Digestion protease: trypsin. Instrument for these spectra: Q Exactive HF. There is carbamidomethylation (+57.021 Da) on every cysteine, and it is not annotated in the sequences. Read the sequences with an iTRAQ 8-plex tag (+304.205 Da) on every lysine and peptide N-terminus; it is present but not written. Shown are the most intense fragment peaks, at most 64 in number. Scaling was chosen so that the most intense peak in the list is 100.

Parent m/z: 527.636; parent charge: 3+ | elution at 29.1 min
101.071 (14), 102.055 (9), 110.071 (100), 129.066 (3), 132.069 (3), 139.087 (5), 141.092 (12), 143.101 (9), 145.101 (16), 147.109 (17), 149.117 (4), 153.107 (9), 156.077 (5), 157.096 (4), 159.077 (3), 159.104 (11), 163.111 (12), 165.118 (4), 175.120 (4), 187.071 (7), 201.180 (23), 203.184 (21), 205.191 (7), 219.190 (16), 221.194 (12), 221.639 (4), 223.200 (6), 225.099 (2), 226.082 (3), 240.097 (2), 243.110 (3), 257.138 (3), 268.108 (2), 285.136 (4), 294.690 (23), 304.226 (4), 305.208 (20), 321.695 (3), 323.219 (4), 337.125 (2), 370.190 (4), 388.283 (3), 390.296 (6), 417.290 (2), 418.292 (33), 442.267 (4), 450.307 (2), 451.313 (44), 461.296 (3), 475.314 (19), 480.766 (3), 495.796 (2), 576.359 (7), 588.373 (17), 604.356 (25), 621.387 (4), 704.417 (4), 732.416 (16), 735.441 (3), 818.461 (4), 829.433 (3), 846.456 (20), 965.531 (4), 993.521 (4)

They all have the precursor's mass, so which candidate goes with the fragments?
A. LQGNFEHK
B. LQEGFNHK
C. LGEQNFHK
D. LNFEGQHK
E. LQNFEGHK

Choose C, LGEQNFHK. Ion matches (b and y): 5 for A, 6 for B, 10 for C, 5 for D and 5 for E.

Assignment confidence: 0.99
Matched peaks: 101.071 [immonium Q]; 102.055 [immonium E]; 110.071 [immonium H]; 159.077 [internal GE-CO]; 187.071 [internal GE]; 294.690 [y2++]; 305.208 [intact tag]; 390.296 [a1+]; 418.292 [b1+]; 451.313 [y1+]; 475.314 [b2+]; 576.359 [a3+]; 588.373 [y2+]; 604.356 [b3+]; 704.417 [a4+]; 732.416 [b4+]; 735.441 [y3+]; 818.461 [a5+]; 829.433 [b5-NH3+]; 846.456 [b5+]; 965.531 [a6+]; 993.521 [b6+]